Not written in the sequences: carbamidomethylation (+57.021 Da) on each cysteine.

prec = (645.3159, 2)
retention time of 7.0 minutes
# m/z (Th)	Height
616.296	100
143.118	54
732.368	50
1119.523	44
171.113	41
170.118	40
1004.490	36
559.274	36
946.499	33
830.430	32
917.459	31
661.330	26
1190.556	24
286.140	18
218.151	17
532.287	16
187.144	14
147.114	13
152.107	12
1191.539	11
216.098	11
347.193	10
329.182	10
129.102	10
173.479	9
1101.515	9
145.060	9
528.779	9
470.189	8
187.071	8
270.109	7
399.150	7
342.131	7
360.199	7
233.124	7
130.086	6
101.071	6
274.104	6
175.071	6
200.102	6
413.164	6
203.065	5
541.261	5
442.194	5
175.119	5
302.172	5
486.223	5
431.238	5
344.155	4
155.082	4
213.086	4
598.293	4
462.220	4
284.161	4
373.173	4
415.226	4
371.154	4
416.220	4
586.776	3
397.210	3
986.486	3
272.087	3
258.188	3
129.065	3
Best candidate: VADSSK[+86.0368]GPDEAK
Match confidence: 0.90
Modifications: hydroxyisobutyrylation on K6
Molecular formula: C53H88N14O23
Mass error: +2.0 ppm
Bonds covered: 11 of 11
Protein match: Heterogeneous nuclear ribonucleoprotein Q (Syncrip, Q7TMK9)
Organism: Mus musculus
Precursor neutral mass: 1288.617 Da
Order not shown by the fragments: none
Fragment matches:
129.102,y1-18
130.086,y1-17
143.118,a2
147.114,y1
155.082,int(GP)
171.113,b2
175.071,int(SS)
187.071,int(AD)
203.065,int(DS)
213.086,int(PD)
218.151,y2
270.109,int(GPD)
274.104,int(ADS)
284.161,int(SK[+86.0368]-18)
286.140,b3
302.172,int(SK[+86.0368])
329.182,y3-18
342.131,int(PDE)
347.193,y3
373.173,b4
399.150,int(GPDE)
413.164,int(PDEA)
442.194,b5-18
462.220,y4
541.261,y5-18
559.274,y5
586.776,y11-18(2+)
616.296,y6
830.430,y7
917.459,y8
986.486,y9-18
1004.490,y9
1101.515,y10-18
1119.523,y10
1190.556,y11

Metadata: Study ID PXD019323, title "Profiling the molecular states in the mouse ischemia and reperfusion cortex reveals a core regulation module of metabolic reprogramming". The sample was prepared from Mus musculus. The protease here was trypsin. Peptides were fragmented with HCD and the spectra were recorded on Q Exactive Plus.